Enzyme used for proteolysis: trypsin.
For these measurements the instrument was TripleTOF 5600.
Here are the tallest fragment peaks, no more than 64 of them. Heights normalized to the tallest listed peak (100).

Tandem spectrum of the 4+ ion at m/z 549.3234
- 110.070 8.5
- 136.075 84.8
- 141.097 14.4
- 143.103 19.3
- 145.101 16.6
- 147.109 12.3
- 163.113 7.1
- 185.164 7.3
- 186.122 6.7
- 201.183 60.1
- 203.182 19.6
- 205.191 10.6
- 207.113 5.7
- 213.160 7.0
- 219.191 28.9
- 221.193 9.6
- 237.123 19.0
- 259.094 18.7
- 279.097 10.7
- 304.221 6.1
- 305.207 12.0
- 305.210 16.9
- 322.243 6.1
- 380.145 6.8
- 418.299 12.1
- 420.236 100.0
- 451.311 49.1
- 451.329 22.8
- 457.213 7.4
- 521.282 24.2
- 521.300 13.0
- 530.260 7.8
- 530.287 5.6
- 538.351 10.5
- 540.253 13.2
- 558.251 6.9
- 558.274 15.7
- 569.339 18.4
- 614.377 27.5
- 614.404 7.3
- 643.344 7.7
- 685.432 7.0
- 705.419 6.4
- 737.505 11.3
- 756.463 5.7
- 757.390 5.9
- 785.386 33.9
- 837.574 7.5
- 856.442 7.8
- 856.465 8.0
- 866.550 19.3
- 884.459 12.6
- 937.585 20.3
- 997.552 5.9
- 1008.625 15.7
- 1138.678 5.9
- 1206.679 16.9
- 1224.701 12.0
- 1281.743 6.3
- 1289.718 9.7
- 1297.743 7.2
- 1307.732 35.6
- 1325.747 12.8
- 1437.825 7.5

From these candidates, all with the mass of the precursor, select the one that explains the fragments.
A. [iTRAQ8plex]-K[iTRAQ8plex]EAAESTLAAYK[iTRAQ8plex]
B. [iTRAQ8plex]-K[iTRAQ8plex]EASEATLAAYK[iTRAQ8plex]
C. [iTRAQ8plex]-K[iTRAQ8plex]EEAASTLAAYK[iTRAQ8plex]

A fits best.

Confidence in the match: almost certain
Ions assigned:
136.075  imm(Y)
305.210  cleaved tag
451.311  y1
569.339  b5^2
614.377  y2
685.432  y3
737.505  b1
756.463  y4
866.550  b2
937.585  b3
1008.625  b4
1206.679  b6-18
1224.701  b6
1297.743  a7
1307.732  b7-18
1325.747  b7